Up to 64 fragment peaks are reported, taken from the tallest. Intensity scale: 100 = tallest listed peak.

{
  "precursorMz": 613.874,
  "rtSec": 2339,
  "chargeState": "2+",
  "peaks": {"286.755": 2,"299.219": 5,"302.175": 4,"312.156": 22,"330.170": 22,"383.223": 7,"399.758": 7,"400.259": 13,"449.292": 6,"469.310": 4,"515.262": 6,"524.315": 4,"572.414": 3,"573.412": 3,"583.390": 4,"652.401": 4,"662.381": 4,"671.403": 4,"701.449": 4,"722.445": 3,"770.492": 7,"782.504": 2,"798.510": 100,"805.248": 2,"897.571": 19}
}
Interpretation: (ac)-STVVPELLAKK 90%
Theoretical neutral mass: 1225.7282 Da
Matched intensity: 73%
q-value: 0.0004
From protein: 60S ribosomal protein L7 (CHLRE_12g537800v5, A0A2K3D598)
Location: 2-12
Observed mass: 1225.733 Da
Ions assigned: 572.414 (y5); 701.449 (y6); 798.510 (y7); 399.758 (y7++); 897.571 (y8); 449.292 (y8++); 330.170 (b3); 312.156 (b3-H2O); 302.175 (a3); 652.401 (internal PELLAK)

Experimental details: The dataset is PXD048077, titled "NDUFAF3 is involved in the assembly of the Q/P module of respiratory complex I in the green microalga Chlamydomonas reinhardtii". The sample under study is from Chlamydomonas reinhardtii. Purified mitochondria lysed in DDM/Triton buffer; FLAG or Protein G (anti-TYKY) immunoprecipitation; eluates reduced, alkylated, trypsin digested; nanoElute 2 on Aurora C18 column, 70 min gradient, TIMS-TOF Pro 2, DDA. Experimental condition: material: purified mitochondria; extract: immunoprecipitation eluate. For digestion, trypsin was used. Instrument of acquisition: Q Exactive.